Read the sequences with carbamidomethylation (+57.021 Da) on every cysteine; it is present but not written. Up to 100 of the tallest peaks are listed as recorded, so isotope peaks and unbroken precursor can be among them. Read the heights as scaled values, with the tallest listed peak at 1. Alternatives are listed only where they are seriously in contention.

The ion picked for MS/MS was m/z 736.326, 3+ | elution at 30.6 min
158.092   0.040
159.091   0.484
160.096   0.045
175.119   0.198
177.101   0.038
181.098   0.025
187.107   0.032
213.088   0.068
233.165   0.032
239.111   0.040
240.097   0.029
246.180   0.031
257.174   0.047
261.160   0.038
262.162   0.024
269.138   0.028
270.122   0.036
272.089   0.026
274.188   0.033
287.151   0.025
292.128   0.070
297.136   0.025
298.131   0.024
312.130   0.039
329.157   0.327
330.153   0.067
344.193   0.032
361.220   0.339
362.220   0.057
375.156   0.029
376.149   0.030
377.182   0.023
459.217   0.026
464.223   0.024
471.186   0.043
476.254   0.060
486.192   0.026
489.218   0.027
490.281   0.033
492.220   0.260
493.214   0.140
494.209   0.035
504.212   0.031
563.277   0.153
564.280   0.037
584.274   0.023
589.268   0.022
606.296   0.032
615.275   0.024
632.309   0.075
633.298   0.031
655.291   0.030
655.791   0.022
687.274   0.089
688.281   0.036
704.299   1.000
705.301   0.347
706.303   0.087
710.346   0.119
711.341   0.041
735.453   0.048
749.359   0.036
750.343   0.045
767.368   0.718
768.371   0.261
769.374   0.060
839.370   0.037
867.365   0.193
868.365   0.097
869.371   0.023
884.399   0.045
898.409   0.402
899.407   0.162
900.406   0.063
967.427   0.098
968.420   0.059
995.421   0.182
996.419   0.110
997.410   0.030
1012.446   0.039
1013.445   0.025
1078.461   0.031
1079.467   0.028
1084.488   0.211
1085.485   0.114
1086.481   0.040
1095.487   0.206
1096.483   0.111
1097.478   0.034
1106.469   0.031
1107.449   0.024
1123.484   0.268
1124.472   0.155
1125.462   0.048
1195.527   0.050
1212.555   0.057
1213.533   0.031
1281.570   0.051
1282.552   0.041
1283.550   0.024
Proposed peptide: RGDYPDYQQWMGFSDSVR (firm, 99%)
Modified residues: none
Share of listed intensity explained: 81%
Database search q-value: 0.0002
Peak annotations:
704.299 → b6
767.368 → y7
159.091 → imm(W)
898.409 → y8
705.301 → b6 isotope
361.220 → y3
329.157 → b3
1123.484 → b9
768.371 → y7 isotope
492.220 → b4
1084.488 → y9
1095.487 → a9
175.119 → y1
867.365 → b7
995.421 → b8
899.407 → y8 isotope
563.277 → y5
710.346 → y6
1085.485 → y9 isotope
1096.483 → a9 isotope
996.419 → b8 isotope
967.427 → a8
868.365 → b7 isotope
687.274 → b6-17
706.303 → b6 2nd isotope
292.128 → internal YQ
213.088 → internal PD
900.406 → y8 2nd isotope
769.374 → y7 2nd isotope
1212.555 → y10
362.220 → y3 isotope
1195.527 → y10-17
160.096 → imm(W) isotope
750.343 → y7-17
1086.481 → y9 2nd isotope
158.092 → y1-17
312.130 → b3-17
564.280 → y5 isotope
839.370 → a7
749.359 → y7-18
688.281 → b6-17 isotope
1097.478 → a9 2nd isotope
274.188 → y2
187.107 → internal SV
344.193 → y3-17
504.212 → internal PDYQ
376.149 → internal DYP
997.410 → y16^2
655.291 → b10^2
459.217 → y4-17
464.223 → a4
869.371 → b7 2nd isotope
655.791 → b10^2 isotope
589.268 → b5

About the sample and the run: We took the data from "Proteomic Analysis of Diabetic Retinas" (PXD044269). Biological source: Mus musculus. Conditions of this sample: strain: C57BL/6J; material: retina; extract: global proteome (no glycan enrichment). Digestion enzyme: trypsin. The spectra come from LTQ Orbitrap Velos, and fragmentation was by HCD.